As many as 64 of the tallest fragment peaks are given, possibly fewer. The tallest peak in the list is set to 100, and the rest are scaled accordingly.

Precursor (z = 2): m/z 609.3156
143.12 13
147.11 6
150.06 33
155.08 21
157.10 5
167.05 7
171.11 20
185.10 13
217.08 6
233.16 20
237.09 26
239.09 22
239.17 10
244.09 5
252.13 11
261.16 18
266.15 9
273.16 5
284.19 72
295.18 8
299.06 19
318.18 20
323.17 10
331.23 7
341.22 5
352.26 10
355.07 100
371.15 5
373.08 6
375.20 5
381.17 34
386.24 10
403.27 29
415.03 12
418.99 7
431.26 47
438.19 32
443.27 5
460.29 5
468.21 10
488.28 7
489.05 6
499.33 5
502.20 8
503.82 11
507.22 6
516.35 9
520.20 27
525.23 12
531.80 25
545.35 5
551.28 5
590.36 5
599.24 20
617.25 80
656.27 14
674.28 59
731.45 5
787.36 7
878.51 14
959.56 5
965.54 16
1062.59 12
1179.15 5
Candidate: GIIFLGPPADSM (firm)
Modifications: none
Monoisotopic mass: 1216.6162 Da
Neutral mass: 1216.617 Da
Cleavage: one end was not made by the enzyme
Residues whose order the peaks leave open: G1-I2, P8-D10
Interpreted peaks: y6 at 617.25 | b3 at 284.19 | y7 at 674.28 | b4 at 431.26 | PPAD internal at 381.17 | y1 at 150.06 | a4 at 403.27 | y5 at 520.20 | y2 at 237.09 | FLG internal at 318.18 | y6-H2O at 599.24 | b2 at 171.11 | y7-H2O at 656.27 | a2 at 143.12 | GPP internal at 252.13 | GPPA internal at 323.17 | PPADS internal at 468.21 | PPA internal at 266.15 | y5-H2O at 502.20 | y8 at 787.36

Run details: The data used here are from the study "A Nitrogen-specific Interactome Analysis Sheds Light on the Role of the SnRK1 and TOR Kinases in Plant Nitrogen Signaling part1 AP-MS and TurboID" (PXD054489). Organism(s): Arabidopsis thaliana. Recorded for this sample: strain: PSB-D cell culture; material: cell suspension culture cells. For digestion, trypsin was used. Recorded on Q Exactive.